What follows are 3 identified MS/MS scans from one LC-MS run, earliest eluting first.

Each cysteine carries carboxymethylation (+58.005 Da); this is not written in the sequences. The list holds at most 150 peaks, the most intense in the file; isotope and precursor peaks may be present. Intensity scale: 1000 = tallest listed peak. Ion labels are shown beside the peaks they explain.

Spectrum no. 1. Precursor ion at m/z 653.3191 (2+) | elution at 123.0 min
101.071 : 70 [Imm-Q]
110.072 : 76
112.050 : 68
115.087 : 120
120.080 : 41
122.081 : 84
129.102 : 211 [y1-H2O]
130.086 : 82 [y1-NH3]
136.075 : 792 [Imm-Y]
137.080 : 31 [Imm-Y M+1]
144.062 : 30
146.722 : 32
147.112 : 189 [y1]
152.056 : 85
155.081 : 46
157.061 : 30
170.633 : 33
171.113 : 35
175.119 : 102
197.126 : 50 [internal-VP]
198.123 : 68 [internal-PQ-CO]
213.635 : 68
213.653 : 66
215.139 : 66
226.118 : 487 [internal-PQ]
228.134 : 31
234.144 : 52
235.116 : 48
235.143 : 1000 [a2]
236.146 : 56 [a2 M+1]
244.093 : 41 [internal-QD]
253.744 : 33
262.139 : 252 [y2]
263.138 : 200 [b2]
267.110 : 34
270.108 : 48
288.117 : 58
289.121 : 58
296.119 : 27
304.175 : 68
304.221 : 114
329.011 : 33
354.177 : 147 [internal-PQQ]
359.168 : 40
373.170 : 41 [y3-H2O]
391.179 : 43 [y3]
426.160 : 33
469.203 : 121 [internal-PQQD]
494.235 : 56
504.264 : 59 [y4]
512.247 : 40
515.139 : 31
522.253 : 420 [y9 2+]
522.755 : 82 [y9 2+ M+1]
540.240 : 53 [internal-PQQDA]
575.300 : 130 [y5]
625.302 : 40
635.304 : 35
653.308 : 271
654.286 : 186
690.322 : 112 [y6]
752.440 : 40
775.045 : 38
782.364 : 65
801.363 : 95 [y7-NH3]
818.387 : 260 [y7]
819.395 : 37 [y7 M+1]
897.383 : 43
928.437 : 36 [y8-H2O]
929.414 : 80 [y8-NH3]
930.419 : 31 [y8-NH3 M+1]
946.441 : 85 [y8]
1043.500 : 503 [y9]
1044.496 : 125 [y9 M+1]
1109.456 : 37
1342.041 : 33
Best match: YVPQQDALEDK [99%]
Calculated mass: 1304.6248 Da; Explained intensity: 70%; Cleavages seen: 9 of 10; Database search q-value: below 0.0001; Protein: FERM, ARHGEF and pleckstrin domain-containing protein 1 (FARP1, A0A5F4WFA7); Position in protein: 182-192; Species: Callithrix jacchus; Observed mass: 1304.624 Da

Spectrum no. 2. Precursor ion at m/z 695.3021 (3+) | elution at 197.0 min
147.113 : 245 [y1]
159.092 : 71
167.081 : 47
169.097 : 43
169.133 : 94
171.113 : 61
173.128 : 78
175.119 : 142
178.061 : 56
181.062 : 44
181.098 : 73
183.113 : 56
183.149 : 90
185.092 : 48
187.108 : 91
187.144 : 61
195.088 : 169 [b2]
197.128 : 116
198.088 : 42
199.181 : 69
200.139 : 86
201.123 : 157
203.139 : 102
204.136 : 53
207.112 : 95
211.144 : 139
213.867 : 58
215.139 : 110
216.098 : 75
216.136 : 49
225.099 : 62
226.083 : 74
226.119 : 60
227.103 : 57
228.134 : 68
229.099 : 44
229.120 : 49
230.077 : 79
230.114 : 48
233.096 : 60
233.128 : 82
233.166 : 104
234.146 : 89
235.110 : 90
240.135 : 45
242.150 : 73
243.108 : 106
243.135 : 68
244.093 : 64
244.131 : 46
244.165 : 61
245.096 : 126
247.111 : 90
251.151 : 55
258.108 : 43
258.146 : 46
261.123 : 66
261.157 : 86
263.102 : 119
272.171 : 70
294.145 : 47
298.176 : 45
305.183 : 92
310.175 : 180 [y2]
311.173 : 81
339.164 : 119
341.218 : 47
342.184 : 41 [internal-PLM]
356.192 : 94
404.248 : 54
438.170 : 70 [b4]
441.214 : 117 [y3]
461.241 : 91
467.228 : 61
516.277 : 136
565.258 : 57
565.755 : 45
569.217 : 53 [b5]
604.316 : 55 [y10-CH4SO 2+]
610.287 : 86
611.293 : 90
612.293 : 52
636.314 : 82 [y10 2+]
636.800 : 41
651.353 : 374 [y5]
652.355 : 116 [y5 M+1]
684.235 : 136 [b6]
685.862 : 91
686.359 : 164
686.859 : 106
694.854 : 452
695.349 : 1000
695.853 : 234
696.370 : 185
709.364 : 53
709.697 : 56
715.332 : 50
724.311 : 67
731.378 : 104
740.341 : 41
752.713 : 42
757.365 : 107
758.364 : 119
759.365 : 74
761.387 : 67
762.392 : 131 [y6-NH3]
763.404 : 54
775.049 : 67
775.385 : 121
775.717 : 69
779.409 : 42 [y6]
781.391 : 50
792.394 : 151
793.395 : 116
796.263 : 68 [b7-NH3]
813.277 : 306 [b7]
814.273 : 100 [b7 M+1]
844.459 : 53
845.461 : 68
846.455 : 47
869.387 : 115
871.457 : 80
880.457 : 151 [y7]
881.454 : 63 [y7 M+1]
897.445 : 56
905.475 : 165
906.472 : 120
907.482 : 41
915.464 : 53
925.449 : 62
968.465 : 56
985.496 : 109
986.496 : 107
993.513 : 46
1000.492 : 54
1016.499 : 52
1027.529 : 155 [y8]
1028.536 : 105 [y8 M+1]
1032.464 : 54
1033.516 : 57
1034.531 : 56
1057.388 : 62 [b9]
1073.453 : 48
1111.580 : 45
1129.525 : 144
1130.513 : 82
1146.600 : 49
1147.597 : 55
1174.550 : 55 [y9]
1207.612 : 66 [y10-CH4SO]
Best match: GHNEMDEPM(ox)FTQPLMYK [99%]
Calculated mass: 2082.8849 Da; Explained intensity: 21%; Cleavages seen: 13 of 16; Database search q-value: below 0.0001; Observed mass: 2082.884 Da

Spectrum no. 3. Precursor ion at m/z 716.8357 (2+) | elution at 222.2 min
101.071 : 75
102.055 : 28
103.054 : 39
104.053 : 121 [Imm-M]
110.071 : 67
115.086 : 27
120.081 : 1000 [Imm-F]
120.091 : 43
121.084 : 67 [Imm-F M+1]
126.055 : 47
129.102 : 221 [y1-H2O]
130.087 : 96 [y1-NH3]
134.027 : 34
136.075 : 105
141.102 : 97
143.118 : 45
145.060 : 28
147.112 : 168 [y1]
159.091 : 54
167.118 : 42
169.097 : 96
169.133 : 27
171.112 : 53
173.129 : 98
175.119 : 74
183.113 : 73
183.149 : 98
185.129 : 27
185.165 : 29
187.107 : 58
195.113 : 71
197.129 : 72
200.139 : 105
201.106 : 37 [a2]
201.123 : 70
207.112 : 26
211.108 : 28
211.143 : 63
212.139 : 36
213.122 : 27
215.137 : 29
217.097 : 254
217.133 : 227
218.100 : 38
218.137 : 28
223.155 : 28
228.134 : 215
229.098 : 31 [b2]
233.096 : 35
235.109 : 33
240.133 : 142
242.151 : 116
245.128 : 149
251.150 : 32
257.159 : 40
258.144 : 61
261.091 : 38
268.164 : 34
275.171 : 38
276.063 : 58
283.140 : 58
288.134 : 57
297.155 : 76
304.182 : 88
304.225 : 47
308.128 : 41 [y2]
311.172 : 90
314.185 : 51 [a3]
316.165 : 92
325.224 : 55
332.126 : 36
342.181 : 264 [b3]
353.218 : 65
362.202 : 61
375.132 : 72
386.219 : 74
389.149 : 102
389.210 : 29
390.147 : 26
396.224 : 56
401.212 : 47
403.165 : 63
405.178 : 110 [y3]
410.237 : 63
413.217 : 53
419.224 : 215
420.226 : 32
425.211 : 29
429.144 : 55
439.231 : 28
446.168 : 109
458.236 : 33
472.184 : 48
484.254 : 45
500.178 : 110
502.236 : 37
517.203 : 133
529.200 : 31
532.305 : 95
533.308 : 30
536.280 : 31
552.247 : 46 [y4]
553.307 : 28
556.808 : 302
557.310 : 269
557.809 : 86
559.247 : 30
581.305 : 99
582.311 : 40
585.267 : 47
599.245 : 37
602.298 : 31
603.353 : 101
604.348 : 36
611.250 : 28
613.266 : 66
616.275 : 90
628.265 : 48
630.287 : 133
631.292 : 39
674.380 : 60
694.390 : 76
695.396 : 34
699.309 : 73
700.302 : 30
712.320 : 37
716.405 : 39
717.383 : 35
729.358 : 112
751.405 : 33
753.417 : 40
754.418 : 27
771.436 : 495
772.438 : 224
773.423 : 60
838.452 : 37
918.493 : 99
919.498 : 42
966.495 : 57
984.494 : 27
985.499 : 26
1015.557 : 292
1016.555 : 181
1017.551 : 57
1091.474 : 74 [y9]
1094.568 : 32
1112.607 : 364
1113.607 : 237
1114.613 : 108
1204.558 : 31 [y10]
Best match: MPLGFTFSFPCK [90%]
Calculated mass: 1431.6567 Da; Explained intensity: 19%; Cleavages seen: 6 of 11; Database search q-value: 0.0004; Observed mass: 1431.657 Da

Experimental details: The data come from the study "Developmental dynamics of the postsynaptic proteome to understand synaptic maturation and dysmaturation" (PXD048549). The study's record names Callithrix jacchus and Mus musculus. The study tracks how the protein composition of the postsynaptic density changes during brain development in mice (2 to 12 weeks) and common marmosets (0 to 24 months) using label-free proteomics of purified postsynaptic density fractions. This dataset holds a single marmoset brain run, so it supports no within-dataset comparison. Recorded for this sample: health: normal; time: adult; extract: postsynaptic density fraction. The protein sample was treated with trypsin for digestion. Recorded with HCD fragmentation (instrument: Q Exactive HF-X).